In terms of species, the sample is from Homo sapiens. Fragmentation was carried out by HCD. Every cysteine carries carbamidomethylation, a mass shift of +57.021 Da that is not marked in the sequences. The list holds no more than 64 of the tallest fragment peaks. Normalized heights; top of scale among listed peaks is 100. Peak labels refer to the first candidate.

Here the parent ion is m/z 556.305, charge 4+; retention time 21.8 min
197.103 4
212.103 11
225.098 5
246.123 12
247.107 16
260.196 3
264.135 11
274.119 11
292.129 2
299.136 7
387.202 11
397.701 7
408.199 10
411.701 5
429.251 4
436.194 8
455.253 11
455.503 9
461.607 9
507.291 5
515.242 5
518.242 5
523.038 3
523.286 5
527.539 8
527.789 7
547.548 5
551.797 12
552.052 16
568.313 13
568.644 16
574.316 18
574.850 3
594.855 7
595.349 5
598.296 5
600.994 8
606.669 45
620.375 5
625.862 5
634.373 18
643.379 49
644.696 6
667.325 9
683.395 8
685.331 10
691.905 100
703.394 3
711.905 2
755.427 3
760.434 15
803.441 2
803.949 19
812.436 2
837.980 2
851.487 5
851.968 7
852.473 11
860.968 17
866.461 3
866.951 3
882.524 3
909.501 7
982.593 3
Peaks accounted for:
197.10	internal-SH-CO
212.10	internal-PN
225.10	internal-SH
264.14	a2
274.12	b2-H2O
292.13	b2
299.14	internal-PNS
387.20	b3-H2O
411.70	b7-H2O^2
429.25	y11^3
436.19	internal-PNSH
455.25	y16^4
455.50	y16^4 13C
461.61	y12^3
507.29	y13^3
551.80	precursor-H2O^4
552.05	precursor-NH3^4
574.32	y15^3
594.86	y10^2
598.30	b5-H2O
606.67	y16^3
634.37	y11-H2O^2
643.38	y11^2
683.40	y12-NH3^2
685.33	b6-H2O
691.91	y12^2
760.43	y13^2
803.95	y14^2
851.97	y15-H2O^2
852.47	y15-H2O^2 13C
860.97	y15^2
909.50	y16^2
Top hit: QYLPNSHPPTVVRRPNLHP
Assignment confidence: 0.90
Alternative assignments: none in contention
Explained intensity: 72%
Protein match: Kappa-casein (CSN3, P07498)
Position in protein: 97-115
Residues whose order the peaks leave open: Q1-Y2, T10-P19